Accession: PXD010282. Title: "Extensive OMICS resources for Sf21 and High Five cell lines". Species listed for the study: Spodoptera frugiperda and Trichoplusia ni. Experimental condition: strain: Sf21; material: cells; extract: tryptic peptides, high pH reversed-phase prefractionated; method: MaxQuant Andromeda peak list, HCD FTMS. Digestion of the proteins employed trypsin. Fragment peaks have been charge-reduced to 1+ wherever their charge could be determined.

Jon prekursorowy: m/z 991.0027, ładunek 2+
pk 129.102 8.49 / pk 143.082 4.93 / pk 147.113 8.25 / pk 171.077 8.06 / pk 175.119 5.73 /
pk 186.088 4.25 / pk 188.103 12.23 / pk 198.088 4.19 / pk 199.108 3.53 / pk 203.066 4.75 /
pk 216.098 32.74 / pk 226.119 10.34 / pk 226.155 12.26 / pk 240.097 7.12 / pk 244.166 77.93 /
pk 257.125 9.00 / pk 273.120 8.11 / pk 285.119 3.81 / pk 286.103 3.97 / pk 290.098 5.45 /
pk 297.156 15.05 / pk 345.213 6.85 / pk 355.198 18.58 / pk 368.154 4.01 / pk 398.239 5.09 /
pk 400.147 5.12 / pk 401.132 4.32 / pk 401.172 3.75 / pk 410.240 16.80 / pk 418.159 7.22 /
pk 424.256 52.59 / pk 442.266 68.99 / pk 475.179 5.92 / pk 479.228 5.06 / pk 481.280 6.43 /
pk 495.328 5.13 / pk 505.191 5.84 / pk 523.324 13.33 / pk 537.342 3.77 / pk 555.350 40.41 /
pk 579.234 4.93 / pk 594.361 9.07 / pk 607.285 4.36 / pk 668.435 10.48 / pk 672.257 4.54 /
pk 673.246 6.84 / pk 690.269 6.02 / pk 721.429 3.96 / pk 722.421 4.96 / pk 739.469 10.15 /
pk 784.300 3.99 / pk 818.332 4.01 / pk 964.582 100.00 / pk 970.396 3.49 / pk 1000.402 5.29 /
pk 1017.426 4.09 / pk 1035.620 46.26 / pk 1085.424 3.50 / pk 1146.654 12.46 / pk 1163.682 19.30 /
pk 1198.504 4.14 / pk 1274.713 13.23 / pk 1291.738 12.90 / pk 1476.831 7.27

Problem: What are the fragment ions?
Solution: 147.113 (y1 +K); 244.166 (y2 +P); 345.213 (y3 +T); 442.266 (y4 +P); 555.350 (y5 +L); 668.435 (y6 +L); 739.469 (y7 +A); 964.582 (y9 +PQ); 1035.620 (y10 +A); 1163.682 (y11 +Q); 1291.738 (y12 +Q); 1476.831 (y14 +GQ); 216.098 (b2 +NT); 418.159 (b4 +SD); 505.191 (b5 +S); 690.269 (b7 +GQ); 818.332 (b8 +Q); 1017.426 (b10 +QA); 129.102 (y1-H2O); 226.155 (y2-H2O); 424.256 (y4-H2O); 537.342 (y5-H2O); 1146.654 (y11-NH3); 1274.713 (y12-NH3); 198.088 (b2-H2O); 285.119 (b3-H2O); 286.103 (b3-NH3); 400.147 (b4-H2O); 401.132 (b4-NH3); 672.257 (b7-H2O); 673.246 (b7-NH3); 1000.402 (b10-NH3); 188.103 (a2); 186.088 (GQ internal); 199.108 (PT internal); 203.066 (SD internal); 226.119 (PQ internal); 257.125 (QQ internal); 273.120 (SGQ internal); 290.098 (SDS internal); 297.156 (QAP internal); 410.240 (PQAL internal); 523.324 (PQALL internal)

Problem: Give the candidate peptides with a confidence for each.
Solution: NTSDSGQQQAPQALLPTPK, probability 99%

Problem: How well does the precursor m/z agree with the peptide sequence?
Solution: Expected m/z 991.0029; deviation -0.2 ppm.